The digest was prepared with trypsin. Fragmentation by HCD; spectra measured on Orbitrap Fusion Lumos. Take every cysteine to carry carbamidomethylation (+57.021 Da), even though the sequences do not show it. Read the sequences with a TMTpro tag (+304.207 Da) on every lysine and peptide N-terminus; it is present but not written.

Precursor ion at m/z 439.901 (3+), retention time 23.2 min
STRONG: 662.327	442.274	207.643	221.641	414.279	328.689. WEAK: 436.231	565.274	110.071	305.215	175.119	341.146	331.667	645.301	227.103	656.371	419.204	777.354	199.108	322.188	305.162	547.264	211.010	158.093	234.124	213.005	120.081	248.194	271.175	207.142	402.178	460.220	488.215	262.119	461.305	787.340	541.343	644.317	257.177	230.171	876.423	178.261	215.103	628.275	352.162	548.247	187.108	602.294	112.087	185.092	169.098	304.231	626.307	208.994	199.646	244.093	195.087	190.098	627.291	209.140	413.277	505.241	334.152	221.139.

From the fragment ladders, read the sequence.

The precursor at m/z 439.901, charge 3+, has a neutral mass of 1316.681 Da.

y series (read from the C-terminus; start 19.018, water plus a proton):
y1 175.119: +156.101 = R
y2 322.188: +147.069 = F
y3 436.231: +114.043 = N
y4 565.274: +129.043 = E
y5 662.327: +97.053 = P
y6 777.354: +115.027 = D
y7 876.423: +99.069 = V
From the final y ion to the whole peptide (MH+): 441.27 = H with the terminal +304.21

In the b series, reading runs from the N-terminus and begins at a proton (1.007):
b1 442.274: +441.267 = H with the terminal +304.21
b2 541.343: +99.069 = V
b3 656.371: +115.028 = D

With a calculated mass of 1316.680 Da, HVDPENFR is the matched peptide.

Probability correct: 0.99
Marked peaks: 175.119 y1, 322.188 y2, 436.231 y3, 565.274 y4, 662.327 y5, 331.667 y5++, 777.354 y6, 876.423 y7, 442.274 b1, 221.641 b1++, 541.343 b2, 271.175 b2++, 656.371 b3, 328.689 b3++, 158.093 y1-NH3, 305.162 y2-NH3, 419.204 y3-NH3, 547.264 y4-H2O, 548.247 y4-NH3, 644.317 y5-H2O, 645.301 y5-NH3, 414.279 a1, 187.108 int VD-CO, 199.108 int PE-CO, 215.103 int VD, 227.103 int PE, 234.124 int NF-CO, 244.093 int EN, 262.119 int NF, 341.146 int PEN, 488.215 int PENF, 110.071 H immonium, 112.087 R-NH3 immonium, 120.081 F immonium, 305.215 intact tag